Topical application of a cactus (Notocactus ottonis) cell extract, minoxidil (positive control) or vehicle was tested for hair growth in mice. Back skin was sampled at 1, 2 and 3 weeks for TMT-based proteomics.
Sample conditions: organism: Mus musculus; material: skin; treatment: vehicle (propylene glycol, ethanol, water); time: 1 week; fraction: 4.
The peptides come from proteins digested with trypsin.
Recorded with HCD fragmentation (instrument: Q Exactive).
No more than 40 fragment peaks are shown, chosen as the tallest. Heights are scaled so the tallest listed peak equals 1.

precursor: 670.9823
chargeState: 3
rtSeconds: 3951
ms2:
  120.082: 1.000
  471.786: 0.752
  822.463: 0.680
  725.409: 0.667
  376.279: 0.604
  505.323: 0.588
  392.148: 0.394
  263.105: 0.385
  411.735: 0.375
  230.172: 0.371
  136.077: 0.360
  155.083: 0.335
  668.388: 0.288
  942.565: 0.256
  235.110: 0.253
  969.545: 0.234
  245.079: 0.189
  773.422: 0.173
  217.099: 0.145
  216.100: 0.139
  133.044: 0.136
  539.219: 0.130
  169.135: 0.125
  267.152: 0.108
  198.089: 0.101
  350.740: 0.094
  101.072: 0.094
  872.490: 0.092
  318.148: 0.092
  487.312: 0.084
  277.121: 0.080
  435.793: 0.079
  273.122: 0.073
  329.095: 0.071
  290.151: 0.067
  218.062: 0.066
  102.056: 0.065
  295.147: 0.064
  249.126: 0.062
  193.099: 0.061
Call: FDEFFSQGC[Carbamidomethyl]APGYEK[TMT6plex] [99%]
Modified residues: carbamidomethylation on C9 and a TMT 6/10/11-plex tag on K15
Elemental formula: C89[13C]4H128N19[15N]O28S
Precursor mass error: +10.9 ppm
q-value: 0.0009
Precursor neutral mass: 2009.925 Da
Order not shown by the fragments: F1-D2, F5-A10
Peaks accounted for:
ion	m/z
imm F	120.082
y5	822.463
y4	725.409
y1	376.279
y2	505.323
b3	392.148
b2	263.105
y5 2+	411.735
intact tag	230.172
imm Y	136.077
internal PG	155.083
y3	668.388
a2	235.110
internal DE	245.079
internal SQ	216.100
imm C(cam)	133.044
b4	539.219
internal FF-CO	267.152
internal SQ-H2O	198.089
imm Q	101.072
internal PGY	318.148
y2-H2O	487.312
internal EF	277.121
internal SQG	273.122
internal GC[Carbamidomethyl]	218.062
imm E	102.056
internal FF	295.147
internal EF-CO	249.126